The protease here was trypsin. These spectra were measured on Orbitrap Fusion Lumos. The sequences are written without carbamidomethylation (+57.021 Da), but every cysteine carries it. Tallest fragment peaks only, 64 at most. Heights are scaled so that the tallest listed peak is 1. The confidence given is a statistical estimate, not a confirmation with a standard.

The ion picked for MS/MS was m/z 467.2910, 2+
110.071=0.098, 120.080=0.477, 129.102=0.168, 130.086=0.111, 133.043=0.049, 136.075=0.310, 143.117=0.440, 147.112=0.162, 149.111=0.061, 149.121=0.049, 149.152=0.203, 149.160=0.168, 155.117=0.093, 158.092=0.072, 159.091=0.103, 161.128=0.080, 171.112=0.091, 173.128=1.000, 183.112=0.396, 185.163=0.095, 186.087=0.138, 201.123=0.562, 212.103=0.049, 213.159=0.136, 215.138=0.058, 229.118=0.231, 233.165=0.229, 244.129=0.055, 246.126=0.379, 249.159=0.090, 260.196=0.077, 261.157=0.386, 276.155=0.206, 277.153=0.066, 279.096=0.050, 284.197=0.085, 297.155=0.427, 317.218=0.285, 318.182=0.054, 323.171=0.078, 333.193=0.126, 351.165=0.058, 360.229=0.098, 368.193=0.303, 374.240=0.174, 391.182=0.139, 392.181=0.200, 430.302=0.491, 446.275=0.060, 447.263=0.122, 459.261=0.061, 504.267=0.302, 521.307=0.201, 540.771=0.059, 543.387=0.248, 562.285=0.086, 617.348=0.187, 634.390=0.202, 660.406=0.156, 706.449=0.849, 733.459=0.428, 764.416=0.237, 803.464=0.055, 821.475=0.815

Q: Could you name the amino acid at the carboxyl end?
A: Lysine (K).

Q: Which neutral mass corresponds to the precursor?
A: 932.567 Da [(m/z − 1.00728) × 2].

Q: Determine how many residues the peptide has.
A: It has 8 residues.

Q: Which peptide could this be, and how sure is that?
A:
1) SIVLFLNK - 0.99

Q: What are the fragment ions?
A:
120.080,imm. F
129.102,y_1-H2O
130.086,y_1-NH3
147.112,y_1
173.128,a_2
183.112,b_2-H2O
201.123,b_2
244.129,y_2-NH3
261.157,y_2
360.229,int. VLF
374.240,y_3
521.307,y_4
634.390,y_5
733.459,y_6

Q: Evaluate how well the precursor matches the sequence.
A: Against the calculated m/z of 467.2920, the error is -2.2 ppm.